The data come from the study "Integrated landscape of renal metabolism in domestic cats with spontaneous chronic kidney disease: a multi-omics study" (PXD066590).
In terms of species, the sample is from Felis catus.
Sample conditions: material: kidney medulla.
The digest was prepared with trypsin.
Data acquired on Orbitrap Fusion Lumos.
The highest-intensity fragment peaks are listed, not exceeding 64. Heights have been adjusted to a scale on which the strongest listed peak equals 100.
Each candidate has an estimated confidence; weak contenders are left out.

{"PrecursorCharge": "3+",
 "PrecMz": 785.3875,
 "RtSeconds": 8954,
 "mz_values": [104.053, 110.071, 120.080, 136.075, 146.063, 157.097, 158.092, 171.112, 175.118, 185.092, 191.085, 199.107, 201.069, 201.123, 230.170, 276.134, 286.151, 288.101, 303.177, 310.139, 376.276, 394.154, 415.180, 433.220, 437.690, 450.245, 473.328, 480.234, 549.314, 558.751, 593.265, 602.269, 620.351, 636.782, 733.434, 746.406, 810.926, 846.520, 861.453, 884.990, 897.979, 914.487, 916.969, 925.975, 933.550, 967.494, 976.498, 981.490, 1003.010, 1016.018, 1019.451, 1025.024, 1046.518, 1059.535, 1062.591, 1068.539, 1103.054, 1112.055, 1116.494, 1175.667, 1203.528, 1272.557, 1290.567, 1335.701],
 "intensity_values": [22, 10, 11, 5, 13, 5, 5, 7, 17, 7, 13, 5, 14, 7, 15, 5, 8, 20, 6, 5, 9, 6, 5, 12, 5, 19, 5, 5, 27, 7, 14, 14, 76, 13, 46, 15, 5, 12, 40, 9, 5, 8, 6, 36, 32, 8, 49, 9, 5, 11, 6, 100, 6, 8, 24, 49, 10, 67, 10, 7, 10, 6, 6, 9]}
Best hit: MSSPTETERC[Carbamidomethyl]IESLIAVFQR, probability 0.99
Chemical formula: C99H164N28O34S2; Precursor mass error: +0.0 ppm; Explained intensity: 81%; Bond coverage: 19 of 19; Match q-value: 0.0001; Protein match: Protein S100 (S100A11, A0ABI7ZF55); Taxon: Felis catus; Stretches of unproven order: none
Annotation: 104.05 -> immonium M, 120.08 -> immonium F, 157.10 -> internal SP-CO, 158.09 -> y1-NH3, 171.11 -> internal AV, 175.12 -> y1, 185.09 -> internal SP, 191.09 -> a2, 199.11 -> internal PT, 201.07 -> b2-H2O, 201.12 -> internal SL, 276.13 -> internal FQ, 286.15 -> y2-NH3, 288.10 -> b3-H2O, 303.18 -> y2, 415.18 -> internal SPTE, 433.22 -> y3-NH3, 450.25 -> y3, 549.31 -> y4, 620.35 -> y5, 733.43 -> y6, 746.41 -> y12^2, 810.93 -> y13^2, 846.52 -> y7, 861.45 -> y14^2, 916.97 -> y15-H2O^2, 925.98 -> y15^2, 933.55 -> y8, 967.49 -> y16-H2O^2, 976.50 -> y16^2, 1016.02 -> y17-H2O^2, 1019.45 -> b9, 1025.02 -> y17^2, 1059.54 -> y18-H2O^2, 1062.59 -> y9, 1068.54 -> y18^2, 1103.05 -> y19-H2O^2, 1112.06 -> y19^2, 1175.67 -> y10, 1335.70 -> y11